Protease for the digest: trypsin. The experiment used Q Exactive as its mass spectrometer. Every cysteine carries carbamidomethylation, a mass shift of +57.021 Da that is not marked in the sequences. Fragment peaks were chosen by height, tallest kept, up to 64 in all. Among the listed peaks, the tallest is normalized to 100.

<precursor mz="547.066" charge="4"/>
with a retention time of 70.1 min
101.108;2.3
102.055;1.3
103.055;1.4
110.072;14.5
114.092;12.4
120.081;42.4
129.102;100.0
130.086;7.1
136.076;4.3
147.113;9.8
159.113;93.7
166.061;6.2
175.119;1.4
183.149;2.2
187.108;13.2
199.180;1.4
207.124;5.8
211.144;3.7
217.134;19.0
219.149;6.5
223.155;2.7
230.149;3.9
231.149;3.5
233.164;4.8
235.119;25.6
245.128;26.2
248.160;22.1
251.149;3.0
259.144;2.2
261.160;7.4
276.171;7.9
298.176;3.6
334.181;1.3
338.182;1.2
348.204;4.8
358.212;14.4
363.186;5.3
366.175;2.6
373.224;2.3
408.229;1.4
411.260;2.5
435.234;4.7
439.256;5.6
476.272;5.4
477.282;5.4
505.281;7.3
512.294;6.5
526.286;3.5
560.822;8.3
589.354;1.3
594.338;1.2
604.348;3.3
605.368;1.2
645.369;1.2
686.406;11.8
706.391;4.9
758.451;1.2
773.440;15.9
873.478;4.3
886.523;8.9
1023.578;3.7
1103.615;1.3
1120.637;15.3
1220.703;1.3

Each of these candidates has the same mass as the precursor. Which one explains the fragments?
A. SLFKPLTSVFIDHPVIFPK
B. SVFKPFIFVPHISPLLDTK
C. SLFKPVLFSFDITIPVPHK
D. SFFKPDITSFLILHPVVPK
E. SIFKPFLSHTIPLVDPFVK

SVFKPFIFVPHISPLLDTK, candidate B. Ion types: b and y; matched: 3 for A, 14 for B, 2 for C, 1 for D and 1 for E.

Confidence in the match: 99%
Fragment assignments: 101.108 (imm. K), 110.072 (imm. H), 120.081 (imm. F), 129.102 (y1-H2O), 130.086 (y1-NH3), 147.113 (y1), 159.113 (a2), 183.149 (PL-CO internal), 187.108 (b2), 207.124 (PH-CO internal), 211.144 (PL internal), 217.134 (PF-CO internal), 223.155 (HI-CO internal), 230.149 (y2-H2O), 233.164 (FI-CO internal), 235.119 (PH internal), 245.128 (PF internal), 248.160 (y2), 251.149 (HI internal), 261.160 (FI internal), 276.171 (FK internal), 298.176 (ISP internal), 338.182 (HIS internal), 348.204 (PHI internal), 358.212 (PFI internal), 363.186 (y3), 373.224 (FKP internal), 408.229 (FIF internal), 411.260 (ISPL internal), 435.234 (PHIS internal), 439.256 (PLLD internal), 476.272 (y4), 505.281 (PFIF internal), 512.294 (y9++), 560.822 (y10++), 589.354 (y5), 604.348 (PFIFV internal), 645.369 (PHISPL internal), 686.406 (y6), 706.391 (b6), 773.440 (y7), 886.523 (y8), 1023.578 (y9), 1103.615 (y10-NH3), 1120.637 (y10)